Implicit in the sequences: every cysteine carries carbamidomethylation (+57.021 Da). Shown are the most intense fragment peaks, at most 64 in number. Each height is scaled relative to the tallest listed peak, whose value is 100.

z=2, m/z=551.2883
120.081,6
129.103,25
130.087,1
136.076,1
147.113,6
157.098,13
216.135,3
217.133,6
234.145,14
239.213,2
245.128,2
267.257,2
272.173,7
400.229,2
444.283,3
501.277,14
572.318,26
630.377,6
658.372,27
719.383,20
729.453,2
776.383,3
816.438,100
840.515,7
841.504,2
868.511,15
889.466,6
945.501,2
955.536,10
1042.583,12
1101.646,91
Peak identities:
mz,ion
120.081,immonium F
129.103,a2
157.098,b2
217.133,PF-CO internal
245.128,PF internal
272.173,y2
400.229,y3
501.277,y4
572.318,y5
719.383,y6
816.438,y7
Top candidate: GVEPFATQPR, 0.99
Modifications: none
Calculated monoisotopic mass: 1100.5615 Da
Error: +0.5 ppm
Explained intensity: 51%
Cleavages seen: 7 of 9

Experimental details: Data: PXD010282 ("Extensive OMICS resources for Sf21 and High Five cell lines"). Species listed for the study: Spodoptera frugiperda and Trichoplusia ni. The sample: strain: High Five; material: cells; extract: tryptic peptides, high pH reversed-phase prefractionated; method: MaxQuant Andromeda peak list, HCD FTMS. The peptides come from proteins digested with trypsin. Multiply charged fragments may be listed at their singly charged m/z, since the data were charge-deconvoluted.